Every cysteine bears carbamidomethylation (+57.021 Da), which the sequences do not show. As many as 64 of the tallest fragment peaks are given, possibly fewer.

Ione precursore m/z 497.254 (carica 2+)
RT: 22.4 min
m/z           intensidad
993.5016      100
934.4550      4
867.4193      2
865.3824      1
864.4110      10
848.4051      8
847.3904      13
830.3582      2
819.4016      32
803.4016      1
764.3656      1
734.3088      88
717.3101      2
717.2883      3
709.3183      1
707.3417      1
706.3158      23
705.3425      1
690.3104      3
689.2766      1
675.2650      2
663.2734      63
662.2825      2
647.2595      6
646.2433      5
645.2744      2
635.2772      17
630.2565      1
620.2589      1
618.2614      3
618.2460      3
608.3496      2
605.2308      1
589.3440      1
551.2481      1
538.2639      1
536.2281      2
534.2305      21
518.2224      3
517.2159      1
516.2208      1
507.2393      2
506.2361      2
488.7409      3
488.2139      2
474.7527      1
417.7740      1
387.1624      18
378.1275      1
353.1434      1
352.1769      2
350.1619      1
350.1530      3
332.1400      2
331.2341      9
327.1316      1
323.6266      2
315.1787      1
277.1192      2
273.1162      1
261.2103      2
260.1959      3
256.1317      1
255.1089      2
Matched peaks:
260.1959 → y2
331.2341 → y3
387.1624 → b3
534.2305 → b4
663.2734 → b5
332.1400 → b5(2+)
734.3088 → b6
847.3904 → b7
705.3425 → y6-17
255.1089 → b2-17
516.2208 → b4-18
646.2433 → b5-17
323.6266 → b5-17(2+)
717.2883 → b6-17
506.2361 → a4
635.2772 → a5
706.3158 → a6
819.4016 → a7
488.7409 → precursor-17(2+)
993.5016 → precursor
277.1192 → int(FE)
378.1275 → int(DDF)
Proposed peptide: RDDFEALK
ID confidence: secure
Modified residues: none
Chemical formula: C43H68N12O15
Monoisotopic mass: 992.4927 Da
Share of listed intensity explained: 82%
Cleavages seen: 5 of 7
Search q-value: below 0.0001
Protein match: BMFP membrane fusogenic protein (CCNA_00526, A0A0H3C618)
Protein's organism: Caulobacter vibrioides
Neutral mass: 992.493 Da

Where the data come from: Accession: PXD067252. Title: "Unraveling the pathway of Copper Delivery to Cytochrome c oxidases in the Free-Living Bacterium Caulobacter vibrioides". The sample originates from Caulobacter vibrioides NA1000. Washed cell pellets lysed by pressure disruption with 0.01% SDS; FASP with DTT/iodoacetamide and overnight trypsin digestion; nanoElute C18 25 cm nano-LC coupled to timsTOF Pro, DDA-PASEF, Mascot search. Experimental condition: strain: NA1000; material: whole cells. The sample was digested using trypsin. The spectra were recorded on timsTOF Pro.